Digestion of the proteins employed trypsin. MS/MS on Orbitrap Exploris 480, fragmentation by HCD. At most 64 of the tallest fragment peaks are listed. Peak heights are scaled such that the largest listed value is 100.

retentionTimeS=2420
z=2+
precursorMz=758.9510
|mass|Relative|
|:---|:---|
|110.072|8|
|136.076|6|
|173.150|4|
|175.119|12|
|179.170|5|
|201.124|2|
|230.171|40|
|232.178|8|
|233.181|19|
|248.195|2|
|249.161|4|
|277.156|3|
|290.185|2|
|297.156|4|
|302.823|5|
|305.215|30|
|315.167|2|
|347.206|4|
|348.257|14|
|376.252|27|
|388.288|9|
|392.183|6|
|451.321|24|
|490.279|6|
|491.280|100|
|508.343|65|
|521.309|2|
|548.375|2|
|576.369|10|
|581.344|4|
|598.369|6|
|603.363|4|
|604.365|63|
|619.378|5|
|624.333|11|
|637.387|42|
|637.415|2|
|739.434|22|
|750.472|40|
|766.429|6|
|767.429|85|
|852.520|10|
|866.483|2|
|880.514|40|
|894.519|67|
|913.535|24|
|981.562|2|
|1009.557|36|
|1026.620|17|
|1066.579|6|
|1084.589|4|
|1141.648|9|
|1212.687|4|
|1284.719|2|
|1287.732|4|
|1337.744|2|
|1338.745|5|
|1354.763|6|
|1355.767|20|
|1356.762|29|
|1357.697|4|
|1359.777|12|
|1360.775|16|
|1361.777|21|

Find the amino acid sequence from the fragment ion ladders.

In neutral form, the 2+ precursor at m/z 758.9510 has a mass of 1515.887 Da.

y ladder from the C-terminus, baseline water + proton = 19.018:
y1 451.321: +432.303 = K(+304.21)
y2 508.343: +57.022 = G
y3 637.387: +129.044 = E
y4 750.472: +113.085 = L/I
y5 913.535: +163.063 = Y
y6 1026.620: +113.085 = L/I
y7 1141.648: +115.028 = D
From the final y ion to the whole peptide (MH+): 375.25 = A with the terminal +304.21

b series, N-terminal end first, starting from the mass of a proton (1.007):
b1 376.252: +375.245 = A with the terminal +304.21
b2 491.280: +115.028 = D
b3 604.365: +113.085 = L/I
b4 767.429: +163.064 = Y
b5 880.514: +113.085 = L/I
b6 1009.557: +129.043 = E
b7 1066.579: +57.022 = G
MH+ - H2O - last b ion: 432.31 = K(+304.21)

This spectrum was matched to (tmtpro)-ADLYLEGK(tmtpro), which has a computed mass of 1515.879 Da. The steps do not tell L from I, so the letters chosen there are not shown by the ladders.

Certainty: 0.99
Fragment annotation: 136.076 = Imm-Y; 249.161 = LY-28 internal; 277.156 = LY internal; 305.215 = cleaved tag; 348.257 = a1; 376.252 = b1; 392.183 = DLY internal; 451.321 = y1; 491.280 = b2; 508.343 = y2; 576.369 = a3; 604.365 = b3; 619.378 = y3-18; 637.387 = y3; 739.434 = a4; 750.472 = y4; 767.429 = b4; 852.520 = a5; 880.514 = b5; 913.535 = y5; 981.562 = a6; 1009.557 = b6; 1026.620 = y6; 1066.579 = b7; 1141.648 = y7